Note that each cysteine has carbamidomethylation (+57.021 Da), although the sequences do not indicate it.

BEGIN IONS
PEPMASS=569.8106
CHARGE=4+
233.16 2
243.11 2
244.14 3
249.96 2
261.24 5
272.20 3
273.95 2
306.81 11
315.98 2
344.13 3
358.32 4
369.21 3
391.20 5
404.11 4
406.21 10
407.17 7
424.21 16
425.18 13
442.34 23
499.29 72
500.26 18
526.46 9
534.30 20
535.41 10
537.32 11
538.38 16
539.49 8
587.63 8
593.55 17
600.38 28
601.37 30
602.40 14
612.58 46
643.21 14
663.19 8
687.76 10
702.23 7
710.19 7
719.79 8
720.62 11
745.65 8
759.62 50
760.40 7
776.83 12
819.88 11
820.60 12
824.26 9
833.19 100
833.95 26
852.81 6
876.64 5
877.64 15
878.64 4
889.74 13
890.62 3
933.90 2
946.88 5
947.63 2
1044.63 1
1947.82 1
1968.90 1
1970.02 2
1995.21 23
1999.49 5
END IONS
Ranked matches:
* YSHLLSLPPHGSEVFIGGLPR (high)
Order taken from the database: Y1-S6, L7-G11, S12-E13, V14-F15, P20-R21
Identified fragments:
- b2-18, 233.16
- y2, 272.20
- y6^2, 306.81
- y4, 442.34
- y5, 499.29
- y5 iso1, 500.26
- y15^3, 526.46
- b11^2, 601.37
- y6, 612.58
- b13^2, 710.19
- y7 or b14^2, 759.62
- b15-18^2, 824.26
- b15^2, 833.19
- b16^2, 889.74
- b18^2, 946.88

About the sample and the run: Derived from Arabidopsis thaliana. Digest: trypsin. Instrument | LTQ Orbitrap Velos. MS2 resolution: low (0.5 m/z tolerance).